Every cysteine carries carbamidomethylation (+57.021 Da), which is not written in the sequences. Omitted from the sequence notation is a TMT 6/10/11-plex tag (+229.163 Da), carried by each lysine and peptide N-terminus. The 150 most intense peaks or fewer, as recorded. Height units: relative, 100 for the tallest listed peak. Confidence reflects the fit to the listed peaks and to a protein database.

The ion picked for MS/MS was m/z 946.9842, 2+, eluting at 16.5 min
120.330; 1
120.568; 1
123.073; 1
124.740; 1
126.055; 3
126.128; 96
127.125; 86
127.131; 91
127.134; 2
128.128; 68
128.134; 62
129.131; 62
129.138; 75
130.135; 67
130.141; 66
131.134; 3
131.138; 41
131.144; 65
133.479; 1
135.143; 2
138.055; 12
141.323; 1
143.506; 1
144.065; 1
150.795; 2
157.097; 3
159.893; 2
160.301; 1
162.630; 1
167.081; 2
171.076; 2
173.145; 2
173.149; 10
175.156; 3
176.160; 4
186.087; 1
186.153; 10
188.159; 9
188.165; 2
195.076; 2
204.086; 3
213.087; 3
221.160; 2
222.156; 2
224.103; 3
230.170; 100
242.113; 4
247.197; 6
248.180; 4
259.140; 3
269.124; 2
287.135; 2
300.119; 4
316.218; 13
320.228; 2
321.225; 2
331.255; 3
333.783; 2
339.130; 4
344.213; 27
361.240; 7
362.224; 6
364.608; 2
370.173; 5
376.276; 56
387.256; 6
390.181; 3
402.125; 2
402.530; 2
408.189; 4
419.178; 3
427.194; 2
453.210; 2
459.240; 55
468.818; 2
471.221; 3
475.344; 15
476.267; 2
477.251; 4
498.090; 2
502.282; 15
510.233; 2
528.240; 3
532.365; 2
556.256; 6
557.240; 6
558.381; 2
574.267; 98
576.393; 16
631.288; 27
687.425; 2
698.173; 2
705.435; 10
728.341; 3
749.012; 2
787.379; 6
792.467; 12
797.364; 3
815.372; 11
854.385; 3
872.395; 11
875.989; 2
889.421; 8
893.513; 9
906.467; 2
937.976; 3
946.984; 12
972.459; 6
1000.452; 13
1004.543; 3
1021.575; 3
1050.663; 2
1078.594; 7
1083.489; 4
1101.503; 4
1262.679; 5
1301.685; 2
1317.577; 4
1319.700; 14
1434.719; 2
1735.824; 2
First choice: NDDGPSGQTSETVK
Conf.: 0.99
Bonds covered: 13 of 13
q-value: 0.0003
Ions assigned: intact tag at 230.170 | b3 at 574.267 | reporter ion at 126.128 | reporter ion at 127.131 | reporter ion at 127.125 | reporter ion at 129.138 | reporter ion at 128.128 | reporter ion at 130.135 | reporter ion at 130.141 | reporter ion at 131.144 | reporter ion at 129.131 | reporter ion at 128.134 | y1 at 376.276 | b2 at 459.240 | reporter ion at 131.138 | b1 at 344.213 | b4 at 631.288 | y3 at 576.393 | y2 at 475.344 | y7-H2O++ at 502.282 | y11 at 1319.700 | a1 at 316.218 | b8 at 1000.452 | y5 at 792.467 | parent++ at 946.984 | b6 at 815.372 | b7 at 872.395 | y4 at 705.435 | y6 at 893.513 | y8 at 1078.594 | b3-NH3 at 557.240 | b3-H2O at 556.256 | a8 at 972.459 | a6 at 787.379 | int PSGQ at 370.173 | y10 at 1262.679 | b9-H2O at 1083.489 | int GPS at 242.113 | b9 at 1101.503 | b11 at 1317.577 | b7-H2O at 854.385 | parent-H2O++ at 937.976 | b6-H2O at 797.364 | b5 at 728.341 | int GPS-H2O at 224.103 | int PSGQT at 471.221 | y7-NH3 at 1004.543 | y7 at 1021.575 | int TSET at 419.178 | reporter ion at 131.134 | y12 at 1434.719 | y11-H2O at 1301.685 | int GQT at 287.135 | y3-H2O at 558.381 | int GQT-H2O at 269.124 | y4-H2O at 687.425 | reporter ion at 127.134 | int GQ at 186.087

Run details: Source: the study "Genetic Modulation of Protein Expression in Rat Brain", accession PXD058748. The sample was taken from Rattus norvegicus. Proteins were subjected to digestion with trypsin. Recorded with HCD fragmentation (instrument: Orbitrap Fusion).